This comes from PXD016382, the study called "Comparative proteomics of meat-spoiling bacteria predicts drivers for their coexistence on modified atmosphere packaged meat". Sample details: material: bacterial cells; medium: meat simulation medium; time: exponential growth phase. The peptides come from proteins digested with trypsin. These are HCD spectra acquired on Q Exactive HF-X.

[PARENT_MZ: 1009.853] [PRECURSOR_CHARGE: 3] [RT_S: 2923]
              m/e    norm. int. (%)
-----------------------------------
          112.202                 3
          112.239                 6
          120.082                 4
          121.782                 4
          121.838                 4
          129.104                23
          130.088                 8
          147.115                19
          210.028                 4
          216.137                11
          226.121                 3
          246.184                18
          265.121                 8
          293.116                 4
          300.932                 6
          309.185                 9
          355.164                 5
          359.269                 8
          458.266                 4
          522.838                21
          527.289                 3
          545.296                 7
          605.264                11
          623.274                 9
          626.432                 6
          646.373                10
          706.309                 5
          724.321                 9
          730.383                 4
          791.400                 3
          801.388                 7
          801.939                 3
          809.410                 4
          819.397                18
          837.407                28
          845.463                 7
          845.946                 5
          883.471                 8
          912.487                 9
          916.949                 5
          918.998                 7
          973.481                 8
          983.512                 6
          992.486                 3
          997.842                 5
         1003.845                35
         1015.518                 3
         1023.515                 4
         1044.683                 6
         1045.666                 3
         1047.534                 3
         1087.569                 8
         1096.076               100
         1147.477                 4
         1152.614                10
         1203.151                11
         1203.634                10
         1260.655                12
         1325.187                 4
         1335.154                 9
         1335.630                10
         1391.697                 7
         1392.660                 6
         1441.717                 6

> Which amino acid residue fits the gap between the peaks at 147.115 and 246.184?
That is a gap of 99.069, so it matches valine (V) (residue mass 99.068).

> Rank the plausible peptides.
EYSKDTLPQEFSGNNTGDYRVPAVIVK (firm)

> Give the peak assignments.
- y1, 147.115
- y2, 246.184
- y3, 359.269
- y6, 626.432
- y9, 1044.683
- y9^2+, 522.838
- y15^2+, 801.939
- y16^2+, 845.463
- y17^2+, 918.998
- y18^2+, 983.512
- y19^2+, 1047.534
- y20^2+, 1096.076
- y21^2+, 1152.614
- y22^2+, 1203.151
- y23^2+, 1260.655
- y24^3+, 883.471
- y25^3+, 912.487
- b2, 293.116
- b5, 623.274
- b6, 724.321
- b7, 837.407
- b24^2+, 1335.154
- b25^2+, 1391.697
- y1-H2O, 129.104
- y1-NH3, 130.088
- y20-NH3^2+, 1087.569
- b5-H2O, 605.264
- b6-H2O, 706.309
- b7-H2O, 819.397
- a2, 265.121
- a7, 809.410
- parent-H2O^3+, 1003.845
- int SK, 216.137
- int PQ, 226.121
- int PQE, 355.164
- int KDTL, 458.266
- immonium F, 120.082